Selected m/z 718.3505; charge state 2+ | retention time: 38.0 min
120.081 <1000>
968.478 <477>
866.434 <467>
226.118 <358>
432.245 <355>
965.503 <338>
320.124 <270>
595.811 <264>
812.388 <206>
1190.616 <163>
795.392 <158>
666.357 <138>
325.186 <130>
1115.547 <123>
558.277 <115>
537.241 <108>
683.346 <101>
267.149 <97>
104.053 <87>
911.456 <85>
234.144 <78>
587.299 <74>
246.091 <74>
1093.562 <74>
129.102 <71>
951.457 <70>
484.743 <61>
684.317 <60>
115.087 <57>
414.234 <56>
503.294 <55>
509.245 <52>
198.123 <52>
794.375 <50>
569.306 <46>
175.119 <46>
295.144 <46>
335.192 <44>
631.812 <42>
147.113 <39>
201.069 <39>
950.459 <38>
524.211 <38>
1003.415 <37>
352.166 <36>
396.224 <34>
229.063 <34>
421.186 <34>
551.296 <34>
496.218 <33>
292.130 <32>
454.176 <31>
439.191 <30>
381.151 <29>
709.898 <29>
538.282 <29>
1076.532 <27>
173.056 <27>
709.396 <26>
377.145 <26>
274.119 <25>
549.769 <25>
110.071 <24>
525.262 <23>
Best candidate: MNPQVAEYSIQR, 0.99
Elemental formula: C61H98N18O20S
Calculated monoisotopic mass: 1434.6925 Da
Share of listed intensity explained: 33%
Bonds covered: 8 of 11
Residues the ladder does not order: M1-N2, S9-Q11
Interpreted peaks: 175.12: y1; 503.29: y4; 666.36: y5; 795.39: y6; 866.43: y7; 965.50: y8; 1093.56: y9; 1190.62: y10; 595.81: y10^2+; 246.09: b2; 1076.53: y9-NH3; 538.28: y9-H2O^2+; 587.30: y10-NH3^2+; 229.06: b2-NH3; 454.18: b4-NH3; 1003.42: b9-NH3; 325.19: PQV internal; 396.22: PQVA internal; 525.26: PQVAE internal; 104.05: M immonium

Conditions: In terms of species, the sample is from Maribacter sp. MAR_2009_72. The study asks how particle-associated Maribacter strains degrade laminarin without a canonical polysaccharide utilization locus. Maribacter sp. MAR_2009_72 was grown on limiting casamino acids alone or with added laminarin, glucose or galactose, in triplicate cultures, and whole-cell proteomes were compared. Conditions of this sample: strain: MAR_2009_72 (DSM 29384); material: cells; medium: HaHa_100V with 0.3 g/L casamino acids; treatment: galactose; dose: 2 g/L; time: harvest at OD600 0.25. Protein cleavage by trypsin. Acquisition: HCD on Q Exactive HF.